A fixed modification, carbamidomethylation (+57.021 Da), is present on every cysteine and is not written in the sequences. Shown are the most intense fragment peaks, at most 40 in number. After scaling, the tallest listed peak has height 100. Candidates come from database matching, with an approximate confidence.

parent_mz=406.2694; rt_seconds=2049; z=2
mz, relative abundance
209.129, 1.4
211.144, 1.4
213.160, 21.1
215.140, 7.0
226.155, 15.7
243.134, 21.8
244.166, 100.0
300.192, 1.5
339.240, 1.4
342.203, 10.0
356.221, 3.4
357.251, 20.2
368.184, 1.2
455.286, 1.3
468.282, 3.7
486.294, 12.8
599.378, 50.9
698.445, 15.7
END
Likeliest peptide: LVIELPK (confidence 99%)
Mods: none
Chemical formula: C39H70N8O10
Precursor mass error: +3.4 ppm
Intensity explained: 99%
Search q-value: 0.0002
Observed mass: 810.524 Da
Marked peaks: 244.166 (y2), 357.251 (y3), 486.294 (y4), 599.378 (y5), 300.192 (y5^2), 698.445 (y6), 213.160 (b2), 455.286 (b4), 226.155 (y2-18), 339.240 (y3-18), 468.282 (y4-18), 211.144 (internal LP), 215.140 (internal IE-28), 243.134 (internal IE), 342.203 (internal VIE), 356.221 (internal IEL)

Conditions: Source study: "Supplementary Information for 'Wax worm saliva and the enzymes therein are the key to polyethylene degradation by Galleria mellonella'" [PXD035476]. Origin (species): Galleria mellonella. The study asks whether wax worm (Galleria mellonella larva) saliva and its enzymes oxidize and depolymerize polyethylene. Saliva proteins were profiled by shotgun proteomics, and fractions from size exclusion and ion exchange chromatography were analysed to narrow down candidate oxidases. Sample conditions: material: saliva; time: larva; medium: beeswax. The proteins had been digested by trypsin. Instrument of acquisition: Q Exactive HF.